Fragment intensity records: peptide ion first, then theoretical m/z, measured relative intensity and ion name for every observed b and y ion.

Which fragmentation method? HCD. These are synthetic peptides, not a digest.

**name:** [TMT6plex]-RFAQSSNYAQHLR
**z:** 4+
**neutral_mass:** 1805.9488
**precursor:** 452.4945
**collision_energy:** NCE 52
Peak, Peak m/z, height [%], Ion
1, 175.12, 100, y1+
2, 193.64, 16, b1++
3, 213.13, 4, y3++
4, 267.17, 6, b2++
5, 288.20, 30, y2+
6, 302.69, 13, b3++
7, 366.72, 24, b4++
8, 386.27, 15, b1+
9, 410.24, 14, b5++
10, 425.26, 22, y3+
11, 453.75, 11, b6++
12, 510.77, 22, b7++
13, 533.34, 4, b2+
14, 553.32, 9, y4+
15, 604.38, 15, b3+
16, 624.36, 7, y5+
17, 732.44, 4, b4+
18, 906.50, 3, b6+
19, 1020.54, 4, b7+
//

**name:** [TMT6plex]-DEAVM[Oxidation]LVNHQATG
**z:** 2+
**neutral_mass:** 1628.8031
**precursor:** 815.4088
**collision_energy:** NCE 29
Peak, Peak m/z, height [%], Ion
1, 345.20, 18, b1+
2, 376.18, 8, y4+
3, 474.24, 9, b2+
4, 513.24, 23, y5+
5, 545.28, 10, b3+
6, 627.28, 13, y6+
7, 627.82, 58, b9++
8, 644.35, 23, b4+
9, 691.85, 100, b10++
10, 726.35, 3, y7+
11, 727.37, 87, b11++
12, 777.89, 21, b12++
13, 791.38, 21, b5+
14, 839.44, 4, y8+
15, 904.46, 22, b6+
16, 986.47, 2, y9+
17, 1003.53, 28, b7+
18, 1117.58, 25, b8+
19, 1254.64, 5, b9+
//

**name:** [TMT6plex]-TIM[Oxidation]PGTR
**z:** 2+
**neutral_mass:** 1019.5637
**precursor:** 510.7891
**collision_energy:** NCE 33
Peak, Peak m/z, height [%], Ion
1, 175.12, 100, y1+
2, 331.22, 39, b1+
3, 430.24, 33, y4+
4, 444.30, 45, b2+
5, 577.28, 8, y5+
6, 591.34, 73, b3+
7, 690.36, 9, y6+
8, 745.41, 11, b5+
9, 846.46, 15, b6+
//

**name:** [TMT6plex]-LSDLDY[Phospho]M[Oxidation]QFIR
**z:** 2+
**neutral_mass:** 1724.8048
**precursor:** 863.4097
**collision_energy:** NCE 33
Peak, Peak m/z, height [%], Ion
1, 175.12, 59, y1+
2, 288.20, 18, y2+
3, 343.25, 57, b1+
4, 430.29, 19, b2+
5, 435.27, 13, y3+
6, 545.31, 100, b3+
7, 563.33, 8, y4+
8, 658.40, 15, b4+
9, 773.42, 79, b5+
10, 953.40, 23, y6+
11, 1016.45, 16, b6+
12, 1068.42, 5, y7+
13, 1163.49, 7, b7+
14, 1181.51, 19, y8+
15, 1291.55, 5, b8+
16, 1296.53, 4, y9+
17, 1383.57, 9, y10+
18, 1438.62, 6, b9+
19, 1551.70, 7, b10+
//

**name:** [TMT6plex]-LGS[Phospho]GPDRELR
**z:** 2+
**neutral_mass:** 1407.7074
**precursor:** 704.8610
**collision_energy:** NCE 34
Peak, Peak m/z, height [%], Ion
1, 175.12, 53, y1+
2, 288.20, 100, y2+
3, 343.25, 49, b1+
4, 400.28, 31, b2+
5, 417.25, 28, y3+
6, 421.73, 5, y7++
7, 573.35, 60, y4+
8, 836.38, 7, b6+
9, 842.45, 14, y7+
//

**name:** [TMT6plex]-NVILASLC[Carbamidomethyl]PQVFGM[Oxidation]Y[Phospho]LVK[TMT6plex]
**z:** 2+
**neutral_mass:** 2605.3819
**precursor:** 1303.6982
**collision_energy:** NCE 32
Peak, Peak m/z, height [%], Ion
1, 344.21, 35, b1+
2, 376.28, 96, y1+
3, 443.28, 65, b2+
4, 475.34, 20, y2+
5, 556.37, 100, b3+
6, 588.43, 11, y3+
7, 669.45, 97, b4+
8, 740.49, 99, b5+
9, 753.89, 7, y10++
10, 827.52, 61, b6+
11, 831.46, 11, y4+
12, 940.60, 38, b7+
13, 978.49, 7, y5+
14, 1035.51, 29, y6+
15, 1100.63, 92, b8+
16, 1182.58, 23, y7+
17, 1281.65, 11, y8+
18, 1325.74, 8, b10+
19, 1424.81, 17, b11+
20, 1506.76, 42, y10+
21, 1571.88, 11, b12+
22, 1666.79, 7, y11+
23, 1866.91, 11, y13+
//

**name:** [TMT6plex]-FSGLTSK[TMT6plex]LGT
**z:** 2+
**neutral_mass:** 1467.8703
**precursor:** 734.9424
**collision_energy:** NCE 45
Peak, Peak m/z, height [%], Ion
1, 177.09, 1, y2+
2, 377.24, 89, b1+
3, 464.27, 57, b2+
4, 521.29, 100, b3+
5, 590.36, 20, b7++
6, 634.38, 75, b4+
7, 646.90, 4, b8++
8, 647.43, 23, y4+
9, 675.41, 3, b9++
10, 734.46, 30, y5+
11, 735.42, 62, b5+
12, 822.46, 29, b6+
13, 835.51, 22, y6+
14, 948.59, 6, y7+
15, 1092.65, 14, y9+
//

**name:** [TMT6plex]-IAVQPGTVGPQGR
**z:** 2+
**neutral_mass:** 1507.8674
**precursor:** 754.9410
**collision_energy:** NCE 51
Peak, Peak m/z, height [%], Ion
1, 175.12, 23, y1+
2, 232.14, 9, y2+
3, 343.25, 92, b1+
4, 360.20, 1, y3+
5, 414.29, 100, b2+
6, 457.25, 7, y4+
7, 513.36, 36, b3+
8, 514.27, 12, y5+
9, 641.42, 22, b4+
10, 714.39, 1, y7+
11, 771.41, 2, y8+
12, 795.49, 2, b6+
13, 868.46, 5, y9+
//

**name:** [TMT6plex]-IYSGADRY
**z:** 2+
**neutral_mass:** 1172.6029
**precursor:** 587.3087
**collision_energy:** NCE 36
Peak, Peak m/z, height [%], Ion
1, 182.08, 13, y1+
2, 338.18, 92, y2+
3, 343.25, 59, b1+
4, 496.77, 24, b7++
5, 524.25, 3, y4+
6, 581.27, 9, y5+
7, 593.35, 23, b3+
8, 650.37, 52, b4+
9, 668.30, 44, y6+
10, 721.41, 41, b5+
11, 831.36, 68, y7+
12, 836.44, 100, b6+
//

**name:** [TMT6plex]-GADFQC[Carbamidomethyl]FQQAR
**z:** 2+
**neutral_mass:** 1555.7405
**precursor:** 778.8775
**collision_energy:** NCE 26
Peak, Peak m/z, height [%], Ion
1, 175.12, 22, y1+
2, 246.16, 5, y2+
3, 287.19, 8, b1+
4, 358.23, 10, b2+
5, 374.21, 4, y3+
6, 473.26, 100, b3+
7, 502.27, 5, y4+
8, 620.32, 9, b4+
9, 649.34, 5, y5+
10, 748.38, 21, b5+
11, 809.37, 10, y6+
12, 908.41, 16, b6+
13, 937.43, 8, y7+
14, 1055.48, 14, b7+
15, 1084.50, 83, y8+
16, 1183.54, 18, b8+
17, 1199.53, 12, y9+
18, 1270.56, 6, y10+
19, 1311.60, 9, b9+
20, 1382.64, 16, b10+
//

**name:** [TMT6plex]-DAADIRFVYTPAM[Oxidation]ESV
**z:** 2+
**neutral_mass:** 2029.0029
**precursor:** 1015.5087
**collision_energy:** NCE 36
Peak, Peak m/z, height [%], Ion
1, 118.09, 3, y1+
2, 205.12, 10, y2+
3, 334.16, 1, y3+
4, 345.20, 30, b1+
5, 416.23, 12, b2+
6, 481.20, 2, y4+
7, 487.27, 9, b3+
8, 559.31, 6, b8++
9, 602.30, 100, b4+
10, 640.85, 7, b9++
11, 691.37, 17, b10++
12, 715.38, 5, b5+
13, 739.90, 7, b11++
14, 775.41, 36, b12++
15, 848.93, 8, b13++
16, 871.48, 3, b6+
17, 913.45, 5, b14++
18, 956.97, 2, b15++
19, 1018.55, 2, b7+
20, 1117.62, 4, b8+
21, 1280.68, 6, b9+
22, 1381.73, 8, b10+
23, 1428.72, 4, y12+
24, 1549.82, 2, b12+
//

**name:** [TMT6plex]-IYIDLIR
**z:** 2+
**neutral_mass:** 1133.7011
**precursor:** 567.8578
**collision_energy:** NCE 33
Peak, Peak m/z, height [%], Ion
1, 175.12, 54, y1+
2, 288.20, 3, y2+
3, 343.25, 20, b1+
4, 401.29, 100, y3+
5, 506.32, 9, b2+
6, 516.31, 3, y4+
7, 619.40, 6, b3+
8, 629.40, 4, y5+
9, 734.43, 81, b4+
10, 792.46, 20, y6+
11, 847.51, 34, b5+
12, 960.60, 13, b6+
//

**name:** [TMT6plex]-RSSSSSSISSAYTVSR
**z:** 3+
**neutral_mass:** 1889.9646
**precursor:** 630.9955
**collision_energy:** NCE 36
Peak, Peak m/z, height [%], Ion
1, 175.12, 52, y1+
2, 262.15, 10, y2+
3, 361.22, 10, y3+
4, 411.22, 10, b6++
5, 454.74, 71, b7++
6, 462.27, 29, y4+
7, 511.28, 33, b8++
8, 554.79, 33, b9++
9, 598.31, 33, b10++
10, 633.83, 24, b11++
11, 696.37, 32, y6+
12, 715.36, 17, b12++
13, 765.88, 12, b13++
14, 783.40, 53, y7+
15, 821.43, 8, b6+
16, 858.93, 8, b15++
17, 870.43, 100, y8+
18, 908.46, 34, b7+
19, 983.52, 21, y9+
20, 1021.55, 10, b8+
21, 1070.55, 9, y10+
22, 1331.64, 6, y13+
//